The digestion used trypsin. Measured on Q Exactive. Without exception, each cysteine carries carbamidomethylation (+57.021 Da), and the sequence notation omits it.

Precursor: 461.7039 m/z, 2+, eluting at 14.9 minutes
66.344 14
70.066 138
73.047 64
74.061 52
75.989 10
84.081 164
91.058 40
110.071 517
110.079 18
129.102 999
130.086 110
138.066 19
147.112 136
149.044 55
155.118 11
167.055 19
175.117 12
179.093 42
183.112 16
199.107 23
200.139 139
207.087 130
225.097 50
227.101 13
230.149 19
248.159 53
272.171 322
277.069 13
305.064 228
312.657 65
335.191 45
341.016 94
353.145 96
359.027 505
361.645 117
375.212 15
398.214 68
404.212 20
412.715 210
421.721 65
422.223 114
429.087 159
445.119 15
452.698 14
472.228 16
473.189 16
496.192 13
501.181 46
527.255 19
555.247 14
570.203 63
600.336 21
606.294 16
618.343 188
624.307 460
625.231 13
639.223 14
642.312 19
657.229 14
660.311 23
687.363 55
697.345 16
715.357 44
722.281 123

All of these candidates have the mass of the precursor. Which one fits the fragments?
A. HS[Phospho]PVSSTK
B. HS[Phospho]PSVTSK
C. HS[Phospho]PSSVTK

A

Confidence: confident, 99%
Ions assigned:
ion	m/z
y1 +K	147.112
y2 +T	248.159
y3 +S	335.191
y4 +S	422.223
y6 +PV	618.343
b2 +HS[Phospho]	305.064
b4 +PV	501.181
y1-18	129.102
y1-17	130.086
y2-18	230.149
y4-18	404.212
y6-18	600.336
y7-98	687.363
b2-98	207.087
b5-18	570.203
a2	277.069
a4	473.189
parent-98(2+)	412.715
parent-18(2+)	452.698
immonium P	70.066
immonium T	74.061
immonium K-17	84.081
immonium H	110.071